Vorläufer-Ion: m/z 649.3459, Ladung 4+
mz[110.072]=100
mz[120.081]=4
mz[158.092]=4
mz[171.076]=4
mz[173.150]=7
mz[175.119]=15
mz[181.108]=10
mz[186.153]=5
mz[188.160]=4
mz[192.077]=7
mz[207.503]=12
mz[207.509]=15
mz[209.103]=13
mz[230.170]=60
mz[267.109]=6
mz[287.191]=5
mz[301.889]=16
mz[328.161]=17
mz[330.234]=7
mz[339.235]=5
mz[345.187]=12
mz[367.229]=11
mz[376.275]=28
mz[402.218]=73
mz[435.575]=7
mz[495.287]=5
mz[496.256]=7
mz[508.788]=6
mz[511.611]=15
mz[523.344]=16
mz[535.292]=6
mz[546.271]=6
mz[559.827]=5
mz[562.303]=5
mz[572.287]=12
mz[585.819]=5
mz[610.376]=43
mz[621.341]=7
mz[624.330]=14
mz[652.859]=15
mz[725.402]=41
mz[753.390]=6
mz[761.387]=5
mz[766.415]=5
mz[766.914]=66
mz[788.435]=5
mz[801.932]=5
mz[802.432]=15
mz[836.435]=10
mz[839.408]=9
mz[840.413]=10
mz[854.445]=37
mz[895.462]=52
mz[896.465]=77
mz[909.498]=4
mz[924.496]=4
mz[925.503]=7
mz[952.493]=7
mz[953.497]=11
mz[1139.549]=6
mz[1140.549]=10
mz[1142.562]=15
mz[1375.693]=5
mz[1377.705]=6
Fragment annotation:
376.275  y1
523.344  y2
610.376  y3
725.402  y4
854.445  y5
496.256  y6++
367.229  b1
495.287  b2
624.330  b3
761.387  b4
559.827  b5++
652.859  b7++
435.575  b7+++
766.914  b9++
511.611  b9+++
802.432  b10++
535.292  b10+++
836.435  y5-H2O
339.235  a1
181.108  internal AH-CO
209.103  internal AH
267.109  internal EH
110.072  H immonium
120.081  F immonium
230.170  intact tag
Assignment: [+229.1629]-HQEHK[+229.1629]GEIDAHEDSFK[+229.1629] (0.99)
Chemical formula: C105[13C]12H179N28[15N]3O35
Theoretical neutral mass: 2593.3493 Da
Cleavages seen: 13 of 15
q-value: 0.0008
Protein's organism: Mus musculus
Precursor neutral mass: 2593.354 Da
Order not shown by the fragments: G6-E7, I8-D9

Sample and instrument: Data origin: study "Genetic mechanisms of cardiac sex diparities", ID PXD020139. Source species: Mus musculus. The sample: material: heart; mixed conditions: sexes and strains or genotypes in one TMT set; fraction: 3. Digestion was done with trypsin. Mass spectrometer: Q Exactive HF. Fragmentation method: HCD.